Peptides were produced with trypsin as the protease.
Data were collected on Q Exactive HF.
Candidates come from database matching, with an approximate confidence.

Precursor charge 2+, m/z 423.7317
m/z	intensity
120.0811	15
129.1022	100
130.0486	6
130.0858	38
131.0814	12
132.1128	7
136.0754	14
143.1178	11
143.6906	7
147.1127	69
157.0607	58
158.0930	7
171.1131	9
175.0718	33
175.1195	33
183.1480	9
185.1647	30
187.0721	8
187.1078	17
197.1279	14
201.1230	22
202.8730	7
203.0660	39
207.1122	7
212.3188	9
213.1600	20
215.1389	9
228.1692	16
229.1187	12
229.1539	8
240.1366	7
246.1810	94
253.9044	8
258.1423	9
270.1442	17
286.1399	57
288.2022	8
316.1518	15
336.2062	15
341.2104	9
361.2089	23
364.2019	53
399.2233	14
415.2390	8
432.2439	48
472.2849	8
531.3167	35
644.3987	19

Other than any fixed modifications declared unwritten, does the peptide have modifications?
Negative.

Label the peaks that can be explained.
147.1127 y1 +K | 246.1810 y2 +V | 361.2089 y3 +D | 432.2439 y4 +A | 531.3167 y5 +V | 644.3987 y6 +L | 203.0660 b2 +SD | 316.1518 b3 +L | 129.1022 y1-H2O | 130.0858 y1-NH3 | 228.1692 y2-H2O | 229.1539 y2-NH3 | 175.0718 a2 | 286.1399 int VAD | 399.2233 int DLVA

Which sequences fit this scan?
SDLVADVK 99%

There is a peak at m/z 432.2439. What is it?
The m/z 432.2439 peak is y4, meaning the last 4 residues (ADVK), charge 1+.

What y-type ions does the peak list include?
y1, y2, y3, y4, y5 and y6.

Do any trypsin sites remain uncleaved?
None were missed.